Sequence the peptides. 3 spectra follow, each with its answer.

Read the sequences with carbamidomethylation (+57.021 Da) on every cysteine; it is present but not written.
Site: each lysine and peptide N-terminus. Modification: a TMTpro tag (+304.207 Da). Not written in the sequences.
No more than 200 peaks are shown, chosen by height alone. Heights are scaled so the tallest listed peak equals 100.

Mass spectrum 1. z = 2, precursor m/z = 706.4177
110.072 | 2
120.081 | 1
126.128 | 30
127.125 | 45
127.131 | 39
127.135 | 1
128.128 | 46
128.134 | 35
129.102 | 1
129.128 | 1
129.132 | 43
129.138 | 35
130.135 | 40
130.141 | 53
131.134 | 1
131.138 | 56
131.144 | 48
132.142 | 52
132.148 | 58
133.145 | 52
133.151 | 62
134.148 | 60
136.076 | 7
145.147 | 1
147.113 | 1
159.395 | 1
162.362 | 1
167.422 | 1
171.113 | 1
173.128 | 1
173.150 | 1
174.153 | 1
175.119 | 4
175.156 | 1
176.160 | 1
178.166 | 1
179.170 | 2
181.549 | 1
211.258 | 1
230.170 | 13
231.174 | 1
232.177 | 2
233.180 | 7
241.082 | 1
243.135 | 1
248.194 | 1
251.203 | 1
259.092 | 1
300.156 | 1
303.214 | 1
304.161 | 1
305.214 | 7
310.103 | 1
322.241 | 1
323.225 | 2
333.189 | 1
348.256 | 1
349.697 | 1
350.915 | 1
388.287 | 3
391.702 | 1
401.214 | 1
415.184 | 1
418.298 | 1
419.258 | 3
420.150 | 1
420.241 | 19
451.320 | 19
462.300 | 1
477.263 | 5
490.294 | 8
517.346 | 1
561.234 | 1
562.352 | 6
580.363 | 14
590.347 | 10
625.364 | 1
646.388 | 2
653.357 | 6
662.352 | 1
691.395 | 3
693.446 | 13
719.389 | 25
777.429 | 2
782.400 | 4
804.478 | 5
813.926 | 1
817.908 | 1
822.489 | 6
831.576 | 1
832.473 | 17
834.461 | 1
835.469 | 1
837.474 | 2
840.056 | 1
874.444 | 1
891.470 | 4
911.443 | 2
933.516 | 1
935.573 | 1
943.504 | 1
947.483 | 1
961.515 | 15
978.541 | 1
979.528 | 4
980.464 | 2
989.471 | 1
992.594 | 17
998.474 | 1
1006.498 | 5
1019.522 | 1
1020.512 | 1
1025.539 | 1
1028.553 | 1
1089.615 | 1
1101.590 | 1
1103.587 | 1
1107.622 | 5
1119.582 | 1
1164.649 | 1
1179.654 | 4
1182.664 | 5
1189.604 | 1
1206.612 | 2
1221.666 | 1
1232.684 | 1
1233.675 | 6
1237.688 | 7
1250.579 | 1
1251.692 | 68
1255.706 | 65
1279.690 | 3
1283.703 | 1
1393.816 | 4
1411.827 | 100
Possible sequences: {"DGLEIEK": "99%"}
Elemental formula: C50[13C]14H108N10[15N]4O20 | Monoisotopic mass: 1410.8215 Da | Explained intensity: 78%
Assignments: 126.128: reporter ion, 127.125: reporter ion, 127.131: reporter ion, 127.135: reporter ion, 128.128: reporter ion, 128.134: reporter ion, 129.128: reporter ion, 129.132: reporter ion, 129.138: reporter ion, 130.135: reporter ion, 130.141: reporter ion, 131.134: reporter ion, 131.138: reporter ion, 131.144: reporter ion, 132.142: reporter ion, 132.148: reporter ion, 133.145: reporter ion, 133.151: reporter ion, 134.148: reporter ion, 300.156: internal GLE, 305.214: whole tag, 420.241: b1, 451.320: y1, 477.263: b2, 562.352: a3, 580.363: y2, 590.347: b3, 691.395: a4, 693.446: y3, 719.389: b4, 804.478: y4-H2O, 822.489: y4, 832.473: b5, 933.516: a6, 935.573: y5, 943.504: b6-H2O, 961.515: b6, 992.594: y6, 1411.827: parent

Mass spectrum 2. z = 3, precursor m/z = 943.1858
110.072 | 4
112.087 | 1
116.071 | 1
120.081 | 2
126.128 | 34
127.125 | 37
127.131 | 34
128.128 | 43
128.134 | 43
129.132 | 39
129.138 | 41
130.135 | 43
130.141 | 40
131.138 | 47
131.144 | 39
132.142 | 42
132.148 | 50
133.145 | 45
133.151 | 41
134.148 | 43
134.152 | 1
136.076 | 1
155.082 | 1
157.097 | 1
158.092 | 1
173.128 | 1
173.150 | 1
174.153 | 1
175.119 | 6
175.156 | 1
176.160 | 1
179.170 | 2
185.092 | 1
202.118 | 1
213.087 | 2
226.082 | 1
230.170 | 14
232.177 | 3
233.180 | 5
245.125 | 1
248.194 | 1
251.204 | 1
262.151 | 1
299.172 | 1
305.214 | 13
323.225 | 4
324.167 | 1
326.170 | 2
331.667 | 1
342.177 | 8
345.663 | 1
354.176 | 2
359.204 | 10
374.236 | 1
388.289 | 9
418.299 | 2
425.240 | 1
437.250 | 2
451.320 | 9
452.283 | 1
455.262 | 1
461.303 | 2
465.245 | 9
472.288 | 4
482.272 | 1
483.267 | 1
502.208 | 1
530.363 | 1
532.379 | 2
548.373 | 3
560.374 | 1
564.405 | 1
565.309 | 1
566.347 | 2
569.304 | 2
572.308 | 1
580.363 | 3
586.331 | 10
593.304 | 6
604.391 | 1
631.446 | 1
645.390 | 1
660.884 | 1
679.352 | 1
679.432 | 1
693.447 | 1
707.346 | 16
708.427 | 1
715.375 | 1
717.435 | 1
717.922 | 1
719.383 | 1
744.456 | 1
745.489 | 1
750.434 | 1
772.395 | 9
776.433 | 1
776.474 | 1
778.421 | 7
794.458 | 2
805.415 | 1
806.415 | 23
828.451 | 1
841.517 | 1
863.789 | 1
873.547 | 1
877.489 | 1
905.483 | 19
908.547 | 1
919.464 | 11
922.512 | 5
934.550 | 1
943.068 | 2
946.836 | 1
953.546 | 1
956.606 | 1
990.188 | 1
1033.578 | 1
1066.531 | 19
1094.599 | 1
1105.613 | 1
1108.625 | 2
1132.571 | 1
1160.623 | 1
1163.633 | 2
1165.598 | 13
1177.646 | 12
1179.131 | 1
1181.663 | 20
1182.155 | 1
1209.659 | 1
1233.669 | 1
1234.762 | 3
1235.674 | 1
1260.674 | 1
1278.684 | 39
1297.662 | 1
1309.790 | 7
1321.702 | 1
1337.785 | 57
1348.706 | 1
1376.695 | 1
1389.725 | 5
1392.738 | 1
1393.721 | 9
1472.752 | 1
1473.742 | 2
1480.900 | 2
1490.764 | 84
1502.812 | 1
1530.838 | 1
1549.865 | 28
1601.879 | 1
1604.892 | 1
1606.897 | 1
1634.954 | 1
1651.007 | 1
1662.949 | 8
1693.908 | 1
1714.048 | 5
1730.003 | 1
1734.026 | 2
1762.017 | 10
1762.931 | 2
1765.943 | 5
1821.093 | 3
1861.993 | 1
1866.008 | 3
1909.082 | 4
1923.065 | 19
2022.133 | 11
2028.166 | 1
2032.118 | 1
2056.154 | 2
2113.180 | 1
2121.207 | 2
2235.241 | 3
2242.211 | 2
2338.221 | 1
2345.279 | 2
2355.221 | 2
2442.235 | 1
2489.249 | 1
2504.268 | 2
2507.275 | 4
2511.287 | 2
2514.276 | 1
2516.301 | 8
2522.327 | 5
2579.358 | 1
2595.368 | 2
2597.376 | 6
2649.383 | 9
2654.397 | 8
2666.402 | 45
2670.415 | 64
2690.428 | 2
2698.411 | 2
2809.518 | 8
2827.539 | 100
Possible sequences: {"CQNVVKPDIVFFGENLPSR": "99%"}
Elemental formula: C115[13C]14H205N29[15N]4O35S | Monoisotopic mass: 2826.5348 Da | Explained intensity: 78%
Assignments: 112.087: imm. R-NH3, 120.081: imm. F, 126.128: reporter ion, 127.125: reporter ion, 127.131: reporter ion, 128.128: reporter ion, 128.134: reporter ion, 129.132: reporter ion, 129.138: reporter ion, 130.135: reporter ion, 130.141: reporter ion, 131.138: reporter ion, 131.144: reporter ion, 132.142: reporter ion, 132.148: reporter ion, 133.145: reporter ion, 133.151: reporter ion, 134.148: reporter ion, 134.152: reporter ion, 157.097: internal PS-CO, 158.092: y1-NH3, 175.119: y1, 185.092: internal PS, 213.087: internal PD, 245.125: y2-NH3, 262.151: y2, 305.214: whole tag, 326.170: internal PDI, 342.177: y3-NH3, 359.204: y3, 425.240: internal PDIV, 437.250: a1, 455.262: y4-NH3, 465.245: b1, 472.288: y4, 530.363: internal KP, 532.379: internal VK, 565.309: a2, 569.304: y5-NH3, 572.308: internal PDIVF, 586.331: y5, 593.304: b2, 631.446: internal VVK, 645.390: internal KPD, 660.884: b6-NH3++, 679.352: a3, 707.346: b3, 715.375: y6, 717.922: b7++, 719.383: internal PDIVFF, 744.456: internal VKPD, 745.489: internal NVVK, 772.395: y7, 778.421: a4, 806.415: b4, 877.489: a5, 905.483: b5, 919.464: y8, 1066.531: y9, 1165.598: y10, 1260.674: y11-H2O, 1278.684: y11, 1309.790: a6, 1337.785: b6, 1376.695: y12-NH3, 1393.721: y12, 1472.752: y13-H2O, 1473.742: y13-NH3, 1490.764: y13, 1549.865: b8, 1634.954: a9, 1662.949: b9, 1734.026: a10, 1762.017: b10, 1909.082: b11, 1923.065: y14, 2022.133: y15, 2028.166: a12, 2056.154: b12, 2113.180: b13, 2121.207: y16, 2235.241: y17, 2242.211: b14, 2345.279: y18-H2O, 2827.539: parent

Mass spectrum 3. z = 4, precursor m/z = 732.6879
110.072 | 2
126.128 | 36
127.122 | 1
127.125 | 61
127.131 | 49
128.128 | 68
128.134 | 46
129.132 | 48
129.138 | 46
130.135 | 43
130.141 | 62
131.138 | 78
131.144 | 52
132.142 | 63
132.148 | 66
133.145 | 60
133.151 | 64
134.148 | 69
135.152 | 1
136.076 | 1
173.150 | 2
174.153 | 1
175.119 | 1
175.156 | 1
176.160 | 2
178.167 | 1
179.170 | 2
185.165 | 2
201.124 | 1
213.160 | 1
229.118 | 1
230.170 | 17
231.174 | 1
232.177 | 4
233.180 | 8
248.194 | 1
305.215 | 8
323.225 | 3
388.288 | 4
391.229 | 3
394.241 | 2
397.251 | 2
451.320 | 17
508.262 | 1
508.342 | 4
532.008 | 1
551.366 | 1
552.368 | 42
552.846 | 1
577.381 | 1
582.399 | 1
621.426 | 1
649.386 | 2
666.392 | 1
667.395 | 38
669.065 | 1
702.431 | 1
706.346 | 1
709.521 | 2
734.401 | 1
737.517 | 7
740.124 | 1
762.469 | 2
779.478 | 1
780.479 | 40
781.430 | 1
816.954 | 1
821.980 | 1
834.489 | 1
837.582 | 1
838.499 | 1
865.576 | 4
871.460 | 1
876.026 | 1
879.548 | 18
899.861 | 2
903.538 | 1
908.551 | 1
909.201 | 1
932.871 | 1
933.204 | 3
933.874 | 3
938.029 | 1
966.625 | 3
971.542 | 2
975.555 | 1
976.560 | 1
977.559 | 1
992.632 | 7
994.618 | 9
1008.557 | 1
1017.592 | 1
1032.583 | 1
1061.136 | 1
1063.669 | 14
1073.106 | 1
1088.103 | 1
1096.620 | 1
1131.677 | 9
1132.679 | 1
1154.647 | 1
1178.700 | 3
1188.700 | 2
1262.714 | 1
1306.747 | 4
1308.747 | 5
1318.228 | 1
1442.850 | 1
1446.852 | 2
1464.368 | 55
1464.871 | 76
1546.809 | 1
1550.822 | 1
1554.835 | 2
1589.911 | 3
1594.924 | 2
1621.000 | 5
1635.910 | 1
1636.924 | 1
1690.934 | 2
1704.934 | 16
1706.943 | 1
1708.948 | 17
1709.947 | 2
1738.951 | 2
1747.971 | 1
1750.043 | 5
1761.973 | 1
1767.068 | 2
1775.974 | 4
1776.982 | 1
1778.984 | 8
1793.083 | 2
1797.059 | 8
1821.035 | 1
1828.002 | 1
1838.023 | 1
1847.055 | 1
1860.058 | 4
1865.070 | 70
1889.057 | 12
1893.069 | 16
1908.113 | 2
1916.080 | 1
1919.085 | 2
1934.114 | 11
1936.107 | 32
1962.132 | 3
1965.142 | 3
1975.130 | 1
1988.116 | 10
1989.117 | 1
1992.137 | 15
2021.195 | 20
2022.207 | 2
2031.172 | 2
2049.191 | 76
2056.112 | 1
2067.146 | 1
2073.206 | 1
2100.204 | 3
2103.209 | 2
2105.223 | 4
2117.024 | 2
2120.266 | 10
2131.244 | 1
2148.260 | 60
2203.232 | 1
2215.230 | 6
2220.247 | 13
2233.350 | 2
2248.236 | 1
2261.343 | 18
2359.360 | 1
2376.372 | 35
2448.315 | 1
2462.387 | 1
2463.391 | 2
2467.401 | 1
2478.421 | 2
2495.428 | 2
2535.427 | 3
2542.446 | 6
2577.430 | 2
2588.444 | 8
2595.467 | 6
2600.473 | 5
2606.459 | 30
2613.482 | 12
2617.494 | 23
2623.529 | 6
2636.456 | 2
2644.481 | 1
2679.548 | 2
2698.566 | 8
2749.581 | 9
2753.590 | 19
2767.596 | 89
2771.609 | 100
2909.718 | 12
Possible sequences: {"KQEHGKEDALVLDTK": "99%"}
Elemental formula: C105[13C]28H223N25[15N]8O38 | Monoisotopic mass: 2926.7234 Da | Explained intensity: 72%
Assignments: 110.072: imm. H, 126.128: reporter ion, 127.122: reporter ion, 127.125: reporter ion, 127.131: reporter ion, 128.128: reporter ion, 128.134: reporter ion, 129.132: reporter ion, 129.138: reporter ion, 130.135: reporter ion, 130.141: reporter ion, 131.138: reporter ion, 131.144: reporter ion, 132.142: reporter ion, 132.148: reporter ion, 133.145: reporter ion, 133.151: reporter ion, 134.148: reporter ion, 135.152: reporter ion, 185.165: internal LV-CO, 201.124: internal LD-CO, 213.160: internal LV, 229.118: internal LD, 305.215: whole tag, 451.320: y1, 552.368: y2, 649.386: y3-H2O, 667.395: y3, 709.521: a1, 734.401: internal GKED, 737.517: b1, 762.469: y4-H2O, 780.479: y4, 837.582: a2, 865.576: b2, 879.548: y5, 966.625: a3, 992.632: y6, 994.618: b3, 1063.669: y7, 1131.677: b4, 1132.679: b4 isotope, 1178.700: y8, 1188.700: b5, 1464.368: parent++, 1464.871: parent++ isotope, 1621.000: b6, 1750.043: b7, 1797.059: y11, 1847.055: b8-H2O, 1865.070: b8, 1908.113: a9, 1919.085: b9-NH3, 1934.114: y12, 1936.107: b9, 2021.195: a10, 2022.207: a10 isotope, 2031.172: b10-H2O, 2049.191: b10, 2120.266: a11, 2131.244: b11-NH3, 2148.260: b11, 2233.350: a12, 2261.343: b12, 2359.360: b13-NH3, 2376.372: b13

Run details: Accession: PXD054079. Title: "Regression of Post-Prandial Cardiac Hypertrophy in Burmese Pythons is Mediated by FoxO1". In terms of species, the sample is from Python bivittatus. Proteins were subjected to digestion with trypsin. Acquired on Q Exactive HF-X. Fragment m/z values are singly charged equivalents where a charge could be assigned, and as recorded otherwise.